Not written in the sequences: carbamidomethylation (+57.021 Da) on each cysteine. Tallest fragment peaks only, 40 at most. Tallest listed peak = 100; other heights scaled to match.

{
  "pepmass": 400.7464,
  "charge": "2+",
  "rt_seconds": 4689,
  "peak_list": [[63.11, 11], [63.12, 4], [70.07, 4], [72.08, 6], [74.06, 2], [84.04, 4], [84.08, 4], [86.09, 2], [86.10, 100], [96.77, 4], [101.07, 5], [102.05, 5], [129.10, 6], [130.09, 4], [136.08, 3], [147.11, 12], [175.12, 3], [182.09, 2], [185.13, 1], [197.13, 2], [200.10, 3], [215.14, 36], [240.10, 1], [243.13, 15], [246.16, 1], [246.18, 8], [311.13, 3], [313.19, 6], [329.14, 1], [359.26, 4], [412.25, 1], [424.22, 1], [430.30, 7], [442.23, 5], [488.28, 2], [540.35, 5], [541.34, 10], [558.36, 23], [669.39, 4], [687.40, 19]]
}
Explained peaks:
- imm. L/I, 86.10
- a2, 215.14
- y5, 558.36
- y6, 687.40
- b2, 243.13
- y1, 147.11
- y5-NH3, 541.34
- y2, 246.18
- y4, 430.30
- int. QAL, 313.19
- imm. V, 72.08
- y1-H2O, 129.10
- b4, 442.23
- imm. Q, 101.07
- imm. E, 102.05
- y6-H2O, 669.39
- y3, 359.26
- imm. E-H2O, 84.04
- y1-NH3, 130.09
- imm. K-NH3, 84.08
- int. EQA-H2O, 311.13
- int. QA, 200.10
- int. QALV, 412.25
- int. AL, 185.13
- b4-H2O, 424.22
- int. EQA, 329.14
Call: LEQALVK (prob. 0.99)
PTMs: none; Elemental formula: C36H65N9O11; Share of listed intensity explained: 86%; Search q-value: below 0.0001; Measured neutral mass: 799.478 Da; Residues the ladder does not order: none

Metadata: Recorded for this sample: organism: Synechococcus; treatment: cyanophage infection. The proteins underwent trypsin digestion. MS/MS on Q Exactive, fragmentation by HCD.